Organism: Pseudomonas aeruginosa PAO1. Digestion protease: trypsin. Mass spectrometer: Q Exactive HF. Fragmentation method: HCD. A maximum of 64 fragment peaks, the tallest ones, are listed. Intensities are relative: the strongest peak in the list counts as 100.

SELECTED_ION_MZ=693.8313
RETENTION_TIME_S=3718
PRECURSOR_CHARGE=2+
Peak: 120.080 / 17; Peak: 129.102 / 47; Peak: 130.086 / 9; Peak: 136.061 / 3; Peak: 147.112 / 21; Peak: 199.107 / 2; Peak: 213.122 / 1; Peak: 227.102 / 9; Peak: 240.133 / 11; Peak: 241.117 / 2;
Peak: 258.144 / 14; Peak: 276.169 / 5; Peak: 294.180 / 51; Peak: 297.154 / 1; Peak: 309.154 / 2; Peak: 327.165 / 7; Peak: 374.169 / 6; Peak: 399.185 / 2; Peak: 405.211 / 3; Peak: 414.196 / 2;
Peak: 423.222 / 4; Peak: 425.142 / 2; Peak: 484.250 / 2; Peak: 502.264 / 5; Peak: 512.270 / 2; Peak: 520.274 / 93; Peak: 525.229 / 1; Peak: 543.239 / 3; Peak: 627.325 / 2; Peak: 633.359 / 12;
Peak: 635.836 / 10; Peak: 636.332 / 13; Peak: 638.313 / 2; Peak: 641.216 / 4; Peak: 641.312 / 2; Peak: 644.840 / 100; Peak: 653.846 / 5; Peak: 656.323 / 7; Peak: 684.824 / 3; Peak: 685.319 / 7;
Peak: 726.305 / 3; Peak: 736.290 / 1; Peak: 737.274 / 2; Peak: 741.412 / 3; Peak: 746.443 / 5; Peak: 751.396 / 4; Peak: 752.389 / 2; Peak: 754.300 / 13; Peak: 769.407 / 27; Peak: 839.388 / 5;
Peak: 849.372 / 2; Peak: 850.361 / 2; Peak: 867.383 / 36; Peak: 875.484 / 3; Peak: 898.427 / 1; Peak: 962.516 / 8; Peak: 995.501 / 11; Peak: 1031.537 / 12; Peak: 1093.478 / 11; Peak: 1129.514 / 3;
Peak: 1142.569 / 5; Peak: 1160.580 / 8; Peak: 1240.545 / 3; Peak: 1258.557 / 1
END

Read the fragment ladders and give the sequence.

The 2+ precursor at m/z 693.8313 corresponds to a neutral mass of 1385.648 Da.

y ions in order from the C-terminus, measured from water plus a proton (19.018):
y1 147.112: +128.094 = K
y2 294.180: +147.068 = F
y3 423.222: +129.042 = E
y4 520.274: +97.052 = P
y5 633.359: +113.085 = L/I
y6 746.443: +113.084 = L/I
y7 875.484: +129.041 = E
y8 962.516: +87.032 = S
y9 1129.514: +166.998 = S(+79.97)
y10 1258.557: +129.043 = E
Final y -> MH+: 128.10 = K

b fragments, read from the N-terminus, starting with one proton (1.007):
b2 258.144: +257.137 = tentatively E + K, or R + T, order unknown
b3 425.142: +166.998 = S(+79.97)
b5 641.216: +216.074 = tentatively C + L/I, or D + T, or E + S, order unknown
b6 754.300: +113.084 = L/I
b7 867.383: +113.083 = L/I
b9 1093.478: +226.095 = tentatively E + P, order unknown
b10 1240.545: +147.067 = F
Final b -> MH+ less water: 128.10 = K

The assignment is KES[Phospho]SEIIPEFK, and calculation gives its mass as 1385.648 Da. Caveat: nothing in these steps tells L from I.

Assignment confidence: 0.99
Peak annotations:
| m/z | ion |
|---|---|
| 147.112 | y1 |
| 294.180 | y2 |
| 423.222 | y3 |
| 520.274 | y4 |
| 633.359 | y5 |
| 746.443 | y6 |
| 875.484 | y7 |
| 962.516 | y8 |
| 1129.514 | y9 |
| 1258.557 | y10 |
| 258.144 | b2 |
| 425.142 | b3 |
| 641.216 | b5 |
| 754.300 | b6 |
| 867.383 | b7 |
| 1093.478 | b9 |
| 1240.545 | b10 |
| 129.102 | y1-H2O |
| 130.086 | y1-NH3 |
| 276.169 | y2-H2O |
| 405.211 | y3-H2O |
| 502.264 | y4-H2O |
| 1031.537 | y9-H3PO4 |
| 1160.580 | y10-H3PO4 |
| 240.133 | b2-H2O |
| 241.117 | b2-NH3 |
| 327.165 | b3-H3PO4 |
| 414.196 | b4-H3PO4 |
| 543.239 | b5-H3PO4 |
| 656.323 | b6-H3PO4 |
| 736.290 | b6-H2O |
| 737.274 | b6-NH3 |
| 769.407 | b7-H3PO4 |
| 849.372 | b7-H2O |
| 850.361 | b7-NH3 |
| 995.501 | b9-H3PO4 |
| 1142.569 | b10-H3PO4 |
| 726.305 | a6 |
| 839.388 | a7 |
| 644.840 | parent-H3PO4++ |
| 684.824 | parent-H2O++ |
| 685.319 | parent-NH3++ |
| 199.107 | int(PE-CO) |
| 227.102 | int(PE) |
| 374.169 | int(PEF) |
| 120.080 | immonium F |